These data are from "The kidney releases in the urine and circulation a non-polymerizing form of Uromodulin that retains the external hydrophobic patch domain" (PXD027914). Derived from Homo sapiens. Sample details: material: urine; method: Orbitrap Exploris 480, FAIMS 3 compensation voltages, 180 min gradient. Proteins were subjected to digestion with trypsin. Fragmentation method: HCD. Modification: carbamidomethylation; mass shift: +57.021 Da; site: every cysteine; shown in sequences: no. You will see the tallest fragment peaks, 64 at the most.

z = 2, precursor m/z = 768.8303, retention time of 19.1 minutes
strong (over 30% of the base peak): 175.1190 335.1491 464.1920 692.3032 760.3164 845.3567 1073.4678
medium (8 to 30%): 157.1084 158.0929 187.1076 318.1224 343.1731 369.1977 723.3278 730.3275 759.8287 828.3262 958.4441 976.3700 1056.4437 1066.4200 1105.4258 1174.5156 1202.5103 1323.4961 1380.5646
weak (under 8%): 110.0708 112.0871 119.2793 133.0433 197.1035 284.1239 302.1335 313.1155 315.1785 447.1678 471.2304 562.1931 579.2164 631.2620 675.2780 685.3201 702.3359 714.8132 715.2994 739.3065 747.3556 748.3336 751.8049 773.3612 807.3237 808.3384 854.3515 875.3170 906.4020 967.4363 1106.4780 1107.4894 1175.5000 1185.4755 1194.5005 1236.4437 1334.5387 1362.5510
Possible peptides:
- RGEQCVDIDECR (99%)
PTMs: only the fixed ones
Precursor mass error: +0.2 ppm
Matched intensity: 82%
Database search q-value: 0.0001
Protein's organism: Homo sapiens
Precursor neutral mass: 1535.646 Da
Order not shown by the fragments: G2-E3
Ions assigned:
112.0871 → Imm-R-NH3
133.0433 → Imm-C(cam)
157.1084 → y1-H2O
158.0929 → y1-NH3
175.1190 → y1
197.1035 → b2-NH3
315.1785 → a3
318.1224 → y2-NH3
335.1491 → y2
343.1731 → b3
447.1678 → y3-NH3
464.1920 → y3
471.2304 → b4
562.1931 → y4-NH3
579.2164 → y4
631.2620 → b5
675.2780 → y5-NH3
692.3032 → y5
702.3359 → a6
730.3275 → b6
759.8287 → precursor-H2O++
760.3164 → precursor-NH3++
807.3237 → y6
828.3262 → b7-NH3
845.3567 → b7
906.4020 → y7
958.4441 → b8
1056.4437 → b9-NH3
1066.4200 → y8
1073.4678 → b9
1174.5156 → a10
1185.4755 → b10-NH3
1194.5005 → y9
1202.5103 → b10
1334.5387 → a11
1362.5510 → b11
1380.5646 → y11